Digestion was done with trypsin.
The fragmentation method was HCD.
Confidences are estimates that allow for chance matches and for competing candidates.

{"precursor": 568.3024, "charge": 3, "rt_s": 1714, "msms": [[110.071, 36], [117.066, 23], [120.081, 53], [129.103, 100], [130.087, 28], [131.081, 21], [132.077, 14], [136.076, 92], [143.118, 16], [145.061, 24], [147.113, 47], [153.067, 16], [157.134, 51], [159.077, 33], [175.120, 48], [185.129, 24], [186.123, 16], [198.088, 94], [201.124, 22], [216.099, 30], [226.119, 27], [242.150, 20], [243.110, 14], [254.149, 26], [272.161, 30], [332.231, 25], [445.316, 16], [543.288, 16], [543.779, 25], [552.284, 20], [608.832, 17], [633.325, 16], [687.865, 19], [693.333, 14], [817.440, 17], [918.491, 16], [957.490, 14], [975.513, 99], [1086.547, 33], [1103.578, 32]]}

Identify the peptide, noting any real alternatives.
- GSALSALQGTNEEIGKK (99%)

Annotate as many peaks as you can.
{"y1 +K": 147.113, "y3 +GK": 332.231, "y4 +I": 445.316, "y7 +NEE": 817.440, "y8 +T": 918.491, "y9 +G": 975.513, "y10 +Q": 1103.578, "y10²⁺": 552.284, "y11²⁺ +L": 608.832, "y13²⁺ +SA": 687.865, "b2 +GS": 145.061, "b3 +A": 216.099, "y1-H2O": 129.103, "y1-NH3": 130.087, "y10-NH3": 1086.547, "y10-H2O²⁺": 543.288, "y10-NH3²⁺": 543.779, "b3-H2O": 198.088, "a2": 117.066, "internal SA-CO": 131.081, "internal AL-CO": 157.134, "internal SA": 159.077, "internal AL": 185.129, "internal GK": 186.123, "internal LS": 201.124, "internal LQ": 242.150, "internal SAL-H2O": 254.149, "internal SAL": 272.161}

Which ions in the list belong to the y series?
y1, y3, y4, y7, y8, y9, y10, y11 and y13.

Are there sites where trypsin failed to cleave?
Missed cleavages: 1; C-terminal to K16.

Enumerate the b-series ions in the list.
b2 and b3.